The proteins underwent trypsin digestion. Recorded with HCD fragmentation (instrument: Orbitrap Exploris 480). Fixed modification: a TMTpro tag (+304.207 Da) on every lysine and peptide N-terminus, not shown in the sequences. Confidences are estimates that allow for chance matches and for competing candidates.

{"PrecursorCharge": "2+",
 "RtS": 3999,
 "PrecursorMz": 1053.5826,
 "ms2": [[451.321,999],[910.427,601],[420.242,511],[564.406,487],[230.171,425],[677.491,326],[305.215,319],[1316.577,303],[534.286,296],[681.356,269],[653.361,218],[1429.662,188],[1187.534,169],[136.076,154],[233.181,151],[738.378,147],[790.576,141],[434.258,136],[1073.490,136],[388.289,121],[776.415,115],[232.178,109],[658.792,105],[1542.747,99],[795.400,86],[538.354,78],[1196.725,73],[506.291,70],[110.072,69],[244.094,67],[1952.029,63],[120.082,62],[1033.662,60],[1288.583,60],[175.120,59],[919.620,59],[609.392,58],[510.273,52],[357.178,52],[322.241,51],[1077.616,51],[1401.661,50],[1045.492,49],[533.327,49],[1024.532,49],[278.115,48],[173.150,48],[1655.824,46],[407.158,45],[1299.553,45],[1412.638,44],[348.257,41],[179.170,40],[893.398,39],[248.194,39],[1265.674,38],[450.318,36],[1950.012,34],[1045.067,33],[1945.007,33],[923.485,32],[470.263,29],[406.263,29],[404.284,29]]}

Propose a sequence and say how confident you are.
{"DNFGGDYNELLLK": "99%"}

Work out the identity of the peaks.
immonium F: 120.082
immonium Y: 136.076
int NE: 244.094
int YN: 278.115
cleaved tag: 305.215
int NEL: 357.178
int YNE: 407.158
b1: 420.242
y1: 451.321
int NELL: 470.263
a2: 506.291
b2: 534.286
y2: 564.406
a3: 653.361
y3: 677.491
b3: 681.356
b4: 738.378
y4: 790.576
b5: 795.400
b6-NH3: 893.398
b6: 910.427
y5: 919.620
y6: 1033.662
p-NH3^2: 1045.067
a7: 1045.492
b7: 1073.490
b8: 1187.534
y7: 1196.725
a9: 1288.583
b9-NH3: 1299.553
b9: 1316.577
a10: 1401.661
b10-NH3: 1412.638
b10: 1429.662
b11: 1542.747
b12: 1655.824

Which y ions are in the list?
y1, y2, y3, y4, y5, y6 and y7.

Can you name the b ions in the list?
b1, b2, b3, b4, b5, b6, b7, b8, b9, b10, b11 and b12.